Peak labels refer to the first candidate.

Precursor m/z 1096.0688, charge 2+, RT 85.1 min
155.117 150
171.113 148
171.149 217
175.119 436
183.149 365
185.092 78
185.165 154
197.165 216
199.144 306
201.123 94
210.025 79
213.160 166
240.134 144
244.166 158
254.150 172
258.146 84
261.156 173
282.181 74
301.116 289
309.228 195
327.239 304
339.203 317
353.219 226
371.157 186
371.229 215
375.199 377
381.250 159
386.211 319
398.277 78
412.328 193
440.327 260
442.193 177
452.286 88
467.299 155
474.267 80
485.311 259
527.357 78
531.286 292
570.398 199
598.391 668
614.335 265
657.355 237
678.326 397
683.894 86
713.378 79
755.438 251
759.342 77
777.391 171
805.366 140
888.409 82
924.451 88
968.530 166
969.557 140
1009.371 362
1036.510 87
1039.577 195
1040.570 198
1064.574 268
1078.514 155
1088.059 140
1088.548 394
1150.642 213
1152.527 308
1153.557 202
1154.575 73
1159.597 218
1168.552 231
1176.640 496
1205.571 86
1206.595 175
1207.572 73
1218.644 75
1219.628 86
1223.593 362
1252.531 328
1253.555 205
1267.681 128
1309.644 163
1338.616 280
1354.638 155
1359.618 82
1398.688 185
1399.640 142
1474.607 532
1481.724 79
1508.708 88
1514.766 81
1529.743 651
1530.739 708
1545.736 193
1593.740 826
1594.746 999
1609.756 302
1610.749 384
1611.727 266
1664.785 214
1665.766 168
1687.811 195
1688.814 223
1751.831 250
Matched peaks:
m/z 261.16: y2
m/z 309.23: b3-H2O
m/z 327.24: b3
m/z 371.16: internal PSAD
m/z 371.23: internal VISA
m/z 375.20: y3
m/z 412.33: a4
m/z 440.33: b4
m/z 442.19: internal PSADA
m/z 474.27: y4
m/z 527.36: b5
m/z 531.29: y5
m/z 570.40: a6
m/z 598.39: b6
m/z 678.33: y6
m/z 777.39: y7
m/z 924.45: y8
m/z 968.53: b10
m/z 1039.58: b11
m/z 1159.60: y11-CH4SO
m/z 1223.59: y11
m/z 1267.68: b13
m/z 1338.62: y12
m/z 1529.74: y15-CH4SO
m/z 1530.74: y15-CH4SO+i
m/z 1593.74: y15
m/z 1594.75: y15+i
m/z 1664.79: y16
m/z 1687.81: y17-CH4SO
m/z 1688.81: y17-CH4SO+i
Plausible peptides:
- KVVISAPSADAPMFVM[Oxidation]GVNNK, 0.99
Mods: oxidation on M16 | Elemental formula: C96H159N25O29S2 | Mass error: +2.4 ppm | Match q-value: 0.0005 | Measured neutral mass: 2190.123 Da

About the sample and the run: The enzyme used for digestion was trypsin. Source instrument: Q Exactive.